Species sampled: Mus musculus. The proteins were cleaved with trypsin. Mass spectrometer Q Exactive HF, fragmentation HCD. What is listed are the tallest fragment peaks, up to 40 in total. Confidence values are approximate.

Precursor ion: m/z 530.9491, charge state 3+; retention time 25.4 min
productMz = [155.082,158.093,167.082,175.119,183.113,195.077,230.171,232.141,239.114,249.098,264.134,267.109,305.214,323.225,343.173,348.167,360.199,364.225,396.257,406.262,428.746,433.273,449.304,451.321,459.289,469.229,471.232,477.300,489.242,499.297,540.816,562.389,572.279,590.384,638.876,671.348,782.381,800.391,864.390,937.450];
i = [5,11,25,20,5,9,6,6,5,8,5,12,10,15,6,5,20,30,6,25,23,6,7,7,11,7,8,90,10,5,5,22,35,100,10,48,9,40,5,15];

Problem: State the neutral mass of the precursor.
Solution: From (m/z − 1.00728) × 3 we get 1589.825 Da.

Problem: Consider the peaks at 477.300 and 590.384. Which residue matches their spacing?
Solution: The gap is 113.084, which matches leucine or isoleucine (L/I), residue mass 113.084.

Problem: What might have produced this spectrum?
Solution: [+304.2071]-TAIHEVM[+15.9949]EQGR, probability 99%

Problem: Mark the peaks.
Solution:
  175.119 y1
  232.141 y2
  360.199 y3
  489.242 y4
  864.390 y7
  406.262 b1
  477.300 b2
  590.384 b3
  364.225 b4++
  428.746 b5++
  158.093 y1-NH3
  343.173 y3-NH3
  471.232 y4-H2O
  572.279 y5-CH4SO
  800.391 y7-CH4SO
  937.450 y8-CH4SO
  459.289 b2-H2O
  671.348 b9-H2O++
  449.304 a2
  562.389 a3
  239.114 internal HE-CO
  249.098 internal HE-H2O
  267.109 internal HE
  305.214 tag ion

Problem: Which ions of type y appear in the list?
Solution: y1, y2, y3, y4 and y7.

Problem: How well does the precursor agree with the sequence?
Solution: The theoretical value, m/z 530.9458, yields a relative error of +6.2 ppm.